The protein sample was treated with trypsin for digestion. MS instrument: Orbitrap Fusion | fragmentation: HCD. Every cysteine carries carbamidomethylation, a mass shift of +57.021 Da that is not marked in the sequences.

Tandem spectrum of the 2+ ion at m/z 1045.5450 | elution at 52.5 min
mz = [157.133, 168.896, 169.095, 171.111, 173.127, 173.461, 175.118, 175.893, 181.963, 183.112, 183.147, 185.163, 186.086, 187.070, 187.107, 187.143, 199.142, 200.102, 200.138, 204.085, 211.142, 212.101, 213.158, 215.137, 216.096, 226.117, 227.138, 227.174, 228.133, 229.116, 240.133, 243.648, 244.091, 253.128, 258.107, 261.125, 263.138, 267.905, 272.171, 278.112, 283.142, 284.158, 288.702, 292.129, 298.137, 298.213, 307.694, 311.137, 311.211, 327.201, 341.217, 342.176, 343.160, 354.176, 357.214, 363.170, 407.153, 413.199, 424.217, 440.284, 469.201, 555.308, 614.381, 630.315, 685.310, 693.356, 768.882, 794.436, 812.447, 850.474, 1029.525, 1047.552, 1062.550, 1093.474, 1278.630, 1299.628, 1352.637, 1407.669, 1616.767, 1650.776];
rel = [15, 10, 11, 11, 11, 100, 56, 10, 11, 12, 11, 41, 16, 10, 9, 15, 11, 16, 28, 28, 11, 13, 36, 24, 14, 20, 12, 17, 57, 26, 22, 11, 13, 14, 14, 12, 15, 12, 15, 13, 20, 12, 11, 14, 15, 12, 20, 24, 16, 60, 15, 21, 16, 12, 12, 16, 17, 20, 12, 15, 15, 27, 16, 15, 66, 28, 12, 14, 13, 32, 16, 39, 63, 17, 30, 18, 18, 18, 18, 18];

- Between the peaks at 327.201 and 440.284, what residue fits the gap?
  The gap equals 113.083 and corresponds to leucine or isoleucine (L/I), which has a residue mass of 113.084.

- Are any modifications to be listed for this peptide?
  None to report.

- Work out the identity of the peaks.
  y(1) (175.118), y(7) (850.474), y(9) (1062.550), y(11) (1278.630), y(12) (1407.669), y(14) (1650.776), b(2) (213.158), b(3) (327.201), b(4) (440.284), b(5) (555.308), b(7) (812.447), b(7)-H2O (794.436), a(2) (185.163), int. INL (341.217), int. NLD (343.160), int. LDK (357.214)

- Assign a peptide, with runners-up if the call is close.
  VINLDKESEPDIYNAITR
Est. probability: 0.99

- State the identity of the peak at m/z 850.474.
  Identity of m/z 850.474: y(7) - the last 7 residues (IYNAITR), charge 1+.

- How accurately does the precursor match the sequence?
  m/z calculated: 1045.5419. Resulting error: +3.0 ppm.